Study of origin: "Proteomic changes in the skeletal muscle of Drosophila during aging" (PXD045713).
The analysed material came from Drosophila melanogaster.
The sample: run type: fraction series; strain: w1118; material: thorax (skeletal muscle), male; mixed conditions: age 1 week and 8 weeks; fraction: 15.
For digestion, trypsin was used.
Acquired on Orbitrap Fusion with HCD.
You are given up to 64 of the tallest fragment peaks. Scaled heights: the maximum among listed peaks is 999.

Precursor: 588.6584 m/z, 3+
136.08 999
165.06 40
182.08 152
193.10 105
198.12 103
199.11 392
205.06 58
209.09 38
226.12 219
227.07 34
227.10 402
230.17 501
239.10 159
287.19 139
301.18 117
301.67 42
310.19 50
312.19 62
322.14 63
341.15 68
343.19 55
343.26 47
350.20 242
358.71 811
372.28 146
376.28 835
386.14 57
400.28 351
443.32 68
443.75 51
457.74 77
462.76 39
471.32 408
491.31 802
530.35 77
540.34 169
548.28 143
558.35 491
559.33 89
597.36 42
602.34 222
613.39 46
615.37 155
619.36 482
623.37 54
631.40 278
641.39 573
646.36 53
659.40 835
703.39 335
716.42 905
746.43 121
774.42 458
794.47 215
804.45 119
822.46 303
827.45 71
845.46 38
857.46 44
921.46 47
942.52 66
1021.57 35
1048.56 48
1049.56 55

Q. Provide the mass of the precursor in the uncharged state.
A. 1762.953 Da, calculated as (m/z − 1.00728) × 3.

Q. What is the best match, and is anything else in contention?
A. [TMT6plex]-GLASTYPEPQDK[TMT6plex]
Confidence: 99%

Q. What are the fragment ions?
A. 136.08 = Imm-Y, 198.12 = internal PQ-CO, 199.11 = internal PE-CO, 209.09 = internal PE-H2O, 226.12 = internal PQ, 227.10 = internal PE, 230.17 = intact tag, 287.19 = b1, 301.18 = y3-H2O++, 301.67 = y3-NH3++, 310.19 = y3++, 341.15 = internal PQD, 350.20 = y4-NH3++, 358.71 = y4++, 372.28 = a2, 376.28 = y1, 400.28 = b2, 443.32 = a3, 462.76 = y6-H2O++, 471.32 = b3, 491.31 = y2, 530.35 = a4, 540.34 = b4-H2O, 558.35 = b4, 602.34 = y3-NH3, 619.36 = y3, 631.40 = a5, 641.39 = b5-H2O, 659.40 = b5, 716.42 = y4, 794.47 = a6, 804.45 = b6-H2O, 822.46 = b6, 827.45 = y5-H2O, 845.46 = y5, 942.52 = y6, 1048.56 = b8, 1049.56 = b8 13C

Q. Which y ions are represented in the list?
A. y1, y2, y3, y4, y5 and y6.